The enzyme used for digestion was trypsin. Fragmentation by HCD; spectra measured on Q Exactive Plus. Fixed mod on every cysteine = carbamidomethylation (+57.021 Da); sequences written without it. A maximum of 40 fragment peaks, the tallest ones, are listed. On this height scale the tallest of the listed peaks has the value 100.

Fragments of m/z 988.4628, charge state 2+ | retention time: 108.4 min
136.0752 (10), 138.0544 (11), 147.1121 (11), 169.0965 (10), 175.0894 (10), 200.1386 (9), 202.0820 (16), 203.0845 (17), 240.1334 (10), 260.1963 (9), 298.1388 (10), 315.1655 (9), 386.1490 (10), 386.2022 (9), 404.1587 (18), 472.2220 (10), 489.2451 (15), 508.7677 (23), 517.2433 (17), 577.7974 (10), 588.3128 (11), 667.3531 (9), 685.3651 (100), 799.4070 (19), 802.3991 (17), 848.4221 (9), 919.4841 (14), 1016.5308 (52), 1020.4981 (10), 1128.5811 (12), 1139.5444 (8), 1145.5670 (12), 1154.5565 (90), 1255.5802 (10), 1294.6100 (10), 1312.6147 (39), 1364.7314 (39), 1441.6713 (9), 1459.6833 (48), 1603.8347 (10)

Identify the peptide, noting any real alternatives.
MASNIFGTPEENPPSWAK (confidence 99%)

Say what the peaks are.
y1 (147.1121) | y5 (588.3128) | y6 (685.3651) | y7 (799.4070) | y12 (1312.6147) | y13 (1459.6833) | b2 (203.0845) | b4 (404.1587) | b5 (517.2433) | y2-H2O (200.1386) | y6-H2O (667.3531) | y12-H2O (1294.6100) | y13-H2O (1441.6713) | b4-H2O (386.1490) | a2 (175.0894) | a5 (489.2451) | internal SN (202.0820) | internal SNI (315.1655) | internal ASNI (386.2022)

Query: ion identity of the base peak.
At m/z 685.3651: y6, corresponding to the last 6 residues (PPSWAK), charge 1+.

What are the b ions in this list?
b2, b4 and b5.